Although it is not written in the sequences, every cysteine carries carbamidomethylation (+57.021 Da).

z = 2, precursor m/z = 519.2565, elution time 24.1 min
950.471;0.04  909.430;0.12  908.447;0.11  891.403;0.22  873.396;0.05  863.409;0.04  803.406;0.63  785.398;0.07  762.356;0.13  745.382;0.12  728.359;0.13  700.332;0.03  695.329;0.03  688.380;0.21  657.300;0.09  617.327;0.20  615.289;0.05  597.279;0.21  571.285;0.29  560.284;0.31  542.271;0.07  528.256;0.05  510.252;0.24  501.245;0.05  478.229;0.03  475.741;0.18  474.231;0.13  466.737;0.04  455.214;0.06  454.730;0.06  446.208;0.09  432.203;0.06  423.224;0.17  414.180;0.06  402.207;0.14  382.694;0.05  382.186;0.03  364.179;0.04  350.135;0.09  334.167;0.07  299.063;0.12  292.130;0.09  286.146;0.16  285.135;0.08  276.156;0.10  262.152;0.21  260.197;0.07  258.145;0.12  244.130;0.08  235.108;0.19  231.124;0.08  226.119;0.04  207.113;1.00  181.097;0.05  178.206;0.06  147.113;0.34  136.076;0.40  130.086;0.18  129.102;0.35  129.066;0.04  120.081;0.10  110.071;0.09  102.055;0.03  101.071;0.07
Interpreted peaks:
147.11: y1
276.16: y2
423.22: y3
560.28: y4
688.38: y5
803.41: y6
402.21: y6^2
950.47: y7
475.74: y7^2
235.11: b2
350.14: b3
478.23: b4
615.29: b5
762.36: b6
891.40: b7
446.21: b7^2
129.10: y1-H2O
130.09: y1-NH3
258.15: y2-H2O
542.27: y4-H2O
785.40: y6-H2O
466.74: y7-H2O^2
597.28: b5-H2O
873.40: b7-H2O
207.11: a2
863.41: a7
510.25: precursor-H2O^2
244.13: int. DK
285.14: int. HF
414.18: int. HFE
528.26: int. FDKH
102.06: imm. E
110.07: imm. H
120.08: imm. F
Possible sequences: {"SFDKHFEK": "99%"}
Elemental formula: C48H68N12O14
Theoretical neutral mass: 1036.4978 Da
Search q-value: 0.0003
Measured neutral mass: 1036.498 Da
Stretches of unproven order: none

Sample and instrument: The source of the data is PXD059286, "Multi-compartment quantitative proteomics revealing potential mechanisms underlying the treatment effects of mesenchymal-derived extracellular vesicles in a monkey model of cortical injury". Species: Macaca mulatta. Experimental condition: material: depleted plasma; health: cortical injury of primary motor cortex; time: 14 days after injury (before second infusion). enzyme=trypsin. Peptides were fragmented with HCD and the spectra were recorded on Orbitrap Fusion Lumos.